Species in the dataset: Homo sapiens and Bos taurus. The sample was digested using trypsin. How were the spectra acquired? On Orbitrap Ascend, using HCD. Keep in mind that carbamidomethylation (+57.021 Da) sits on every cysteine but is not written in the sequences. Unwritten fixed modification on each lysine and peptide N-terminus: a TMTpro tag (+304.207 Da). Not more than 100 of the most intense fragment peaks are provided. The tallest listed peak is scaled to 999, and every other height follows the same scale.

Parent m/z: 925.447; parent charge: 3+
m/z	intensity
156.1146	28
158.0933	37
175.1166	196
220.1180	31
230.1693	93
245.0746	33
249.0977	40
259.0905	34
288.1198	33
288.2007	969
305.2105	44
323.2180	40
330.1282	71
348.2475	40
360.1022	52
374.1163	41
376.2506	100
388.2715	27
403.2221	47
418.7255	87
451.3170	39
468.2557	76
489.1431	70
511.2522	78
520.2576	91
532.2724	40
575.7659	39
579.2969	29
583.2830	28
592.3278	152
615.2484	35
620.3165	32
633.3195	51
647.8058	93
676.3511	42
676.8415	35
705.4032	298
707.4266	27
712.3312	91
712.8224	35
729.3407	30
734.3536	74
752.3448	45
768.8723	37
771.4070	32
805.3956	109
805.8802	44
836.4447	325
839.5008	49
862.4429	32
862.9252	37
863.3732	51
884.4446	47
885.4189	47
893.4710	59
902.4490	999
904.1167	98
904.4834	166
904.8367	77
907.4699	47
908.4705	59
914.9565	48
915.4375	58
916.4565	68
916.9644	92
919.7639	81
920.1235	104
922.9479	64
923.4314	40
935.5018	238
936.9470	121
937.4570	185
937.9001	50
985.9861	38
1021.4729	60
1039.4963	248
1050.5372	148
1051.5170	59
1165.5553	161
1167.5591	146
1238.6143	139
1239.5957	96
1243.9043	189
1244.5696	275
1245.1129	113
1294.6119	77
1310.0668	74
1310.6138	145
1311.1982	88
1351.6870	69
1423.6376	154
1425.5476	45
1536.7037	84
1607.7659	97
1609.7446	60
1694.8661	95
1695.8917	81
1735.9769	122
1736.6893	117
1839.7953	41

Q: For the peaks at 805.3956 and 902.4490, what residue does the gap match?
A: Observed 97.0534, residue mass 97.0528, matched to proline (P).

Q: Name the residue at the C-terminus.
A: Arginine, i.e. R.

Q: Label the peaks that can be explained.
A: 175.1166 y1 +R | 288.2007 y2 +I | 403.2221 y3 +D | 532.2724 y4 +E | 633.3195 y5 +T | 734.3536 y6 +T | 805.3956 y7 +A | 902.4490 y8 +P | 1039.4963 y9 +H | 520.2576 y9++ | 1167.5591 y10 +Q | 1238.6143 y11 +A | 1351.6870 y12 +L | 676.3511 y12++ | 1609.7446 y14 +EE | 1839.7953 y16 +DD | 376.2506 b1 +A | 592.3278 b3 +SE | 705.4032 b4 +I | 836.4447 b5 +M | 935.5018 b6 +V | 1050.5372 b7 +D | 1165.5553 b8 +D | 1294.6119 b9 +E | 1423.6376 b10 +E | 1536.7037 b11 +L | 1607.7659 b12 +A | 936.9470 b14++ +QH | 158.0933 y1-NH3 | 884.4446 y8-H2O | 885.4189 y8-NH3 | 511.2522 y9-H2O++ | 575.7659 y10-NH3++ | 348.2475 a1 | 919.7639 parent-NH3+++ | 245.0746 int(DE) | 259.0905 int(EE) | 330.1282 int(VDD) | 360.1022 int(DDE) | 374.1163 int(DEE) | 489.1431 int(DDEE) | 305.2105 whole tag | 937.4570 b14++ iso1

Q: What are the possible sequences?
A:
1. ASEIMVDDEELAQHPATTEDIR, 99%

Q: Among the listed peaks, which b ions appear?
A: b1, b3, b4, b5, b6, b7, b8, b9, b10, b11, b12 and b14.

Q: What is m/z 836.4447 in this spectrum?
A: What appears at m/z 836.4447 is b5, namely the first 5 residues (ASEIM), charge 1+.